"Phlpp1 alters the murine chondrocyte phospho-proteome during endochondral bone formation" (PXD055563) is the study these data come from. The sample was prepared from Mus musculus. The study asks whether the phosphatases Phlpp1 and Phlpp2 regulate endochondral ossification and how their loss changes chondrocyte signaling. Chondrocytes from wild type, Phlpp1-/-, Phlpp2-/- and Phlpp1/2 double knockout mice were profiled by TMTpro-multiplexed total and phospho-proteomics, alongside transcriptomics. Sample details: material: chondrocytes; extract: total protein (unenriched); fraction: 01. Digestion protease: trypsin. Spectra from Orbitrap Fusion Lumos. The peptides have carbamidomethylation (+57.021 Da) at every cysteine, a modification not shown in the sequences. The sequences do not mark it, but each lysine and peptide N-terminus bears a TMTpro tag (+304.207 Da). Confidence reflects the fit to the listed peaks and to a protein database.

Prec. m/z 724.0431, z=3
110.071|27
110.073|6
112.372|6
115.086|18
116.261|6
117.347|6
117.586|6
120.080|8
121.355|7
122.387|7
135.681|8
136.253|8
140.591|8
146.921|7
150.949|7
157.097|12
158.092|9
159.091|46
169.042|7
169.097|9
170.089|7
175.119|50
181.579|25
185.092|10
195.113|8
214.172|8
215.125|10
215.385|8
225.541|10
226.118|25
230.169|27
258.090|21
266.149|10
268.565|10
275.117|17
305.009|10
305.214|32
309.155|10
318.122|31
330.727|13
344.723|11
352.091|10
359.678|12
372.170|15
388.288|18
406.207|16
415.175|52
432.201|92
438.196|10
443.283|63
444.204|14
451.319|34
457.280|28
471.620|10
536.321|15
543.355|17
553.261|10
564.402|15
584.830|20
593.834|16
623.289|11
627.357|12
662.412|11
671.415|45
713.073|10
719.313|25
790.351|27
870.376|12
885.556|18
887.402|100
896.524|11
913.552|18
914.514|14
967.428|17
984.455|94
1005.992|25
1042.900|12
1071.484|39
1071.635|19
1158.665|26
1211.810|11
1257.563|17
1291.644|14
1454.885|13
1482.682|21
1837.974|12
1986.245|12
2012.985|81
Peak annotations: {"y1+": 175.119, "y3+": 432.201, "y6+": 719.313, "y7+": 790.351, "y8+": 887.402, "y8++": 444.204, "y9+": 984.455, "y10+": 1071.484, "y11+": 1257.563, "y13+": 1482.682, "b3++": 344.723, "b5+": 913.552, "b5++": 457.280, "b7++": 593.834, "y1-NH3+": 158.092, "y2-NH3+": 318.122, "y3-NH3+": 415.175, "y8-NH3+": 870.376, "y9-NH3+": 967.428, "b2-NH3+": 543.355, "b3-NH3+": 671.415, "b5-NH3+": 896.524, "b7-H2O++": 584.830, "a5+": 885.556, "int(SP-CO)": 157.097, "int(PA)": 169.097, "int(SP)": 185.092, "int(PP)": 195.113, "int(QP)": 226.118, "int(PC)": 258.090, "int(PPA)": 266.149, "int(PPAGTE)": 553.261, "immonium W": 159.091, "intact tag": 305.214}
Top hit: RVQPQWSPPAGTEPCR, very strong
Intensity explained: 55%
Bonds covered: 9 of 15
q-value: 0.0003
Protein match: Cysteine--tRNA ligase, cytoplasmic (Cars1, Q9ER72)
Precursor neutral mass: 2169.107 Da